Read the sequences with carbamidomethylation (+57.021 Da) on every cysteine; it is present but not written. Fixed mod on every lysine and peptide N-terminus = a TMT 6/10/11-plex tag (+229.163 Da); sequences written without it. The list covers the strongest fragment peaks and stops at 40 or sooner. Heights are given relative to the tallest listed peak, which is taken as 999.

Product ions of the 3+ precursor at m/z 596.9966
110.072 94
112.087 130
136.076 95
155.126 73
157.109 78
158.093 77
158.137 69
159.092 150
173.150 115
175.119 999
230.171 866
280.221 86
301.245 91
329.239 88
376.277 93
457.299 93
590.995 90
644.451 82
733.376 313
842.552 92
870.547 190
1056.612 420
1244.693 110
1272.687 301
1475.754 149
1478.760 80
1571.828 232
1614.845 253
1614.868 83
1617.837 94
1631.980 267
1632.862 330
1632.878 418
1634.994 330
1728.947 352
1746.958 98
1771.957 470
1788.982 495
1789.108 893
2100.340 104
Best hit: KGPEADSEWRR
Estimated confidence: 0.99
PTMs: only the fixed ones | Calculated monoisotopic mass: 1787.9684 Da | Precursor error: -0.3 ppm | Intensity explained: 47% | Cleavages seen: 5 of 10 | Source protein: Eukaryotic translation initiation factor 3 subunit A (EIF3A, Q14152) | Protein positions: 901-911 | Species: Homo sapiens | Measured neutral mass: 1787.968 Da
Fragment annotation: 112.09 (imm. R-17), 157.11 (y1-18), 158.09 (y1-17), 159.09 (imm. W), 175.12 (y1), 230.17 (whole tag), 591.00 (prec-18^3), 644.45 (b2), 733.38 (y5), 842.55 (a4), 870.55 (b4), 1056.61 (b6), 1244.69 (a8), 1272.69 (b8), 1614.87 (b10), 1788.98 (prec)

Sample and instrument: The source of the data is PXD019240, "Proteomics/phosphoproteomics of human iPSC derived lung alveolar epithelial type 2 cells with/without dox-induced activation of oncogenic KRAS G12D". The sample is from Homo sapiens. The sample: strain: iPSC line with NKX2-1 GFP and SFTPC tdTomato reporters; material: iPSC-derived alveolar epithelial type 2 cells; genotype: doxycycline-inducible KRAS G12D in AAVS1; extract: whole proteome; tmt mix: doxycycline vs vehicle. The protein sample was treated with trypsin for digestion. Analysis was carried out on Q Exactive HF-X. These are deconvoluted peaks, so an ion of higher charge, the precursor included, can appear at its 1+ m/z.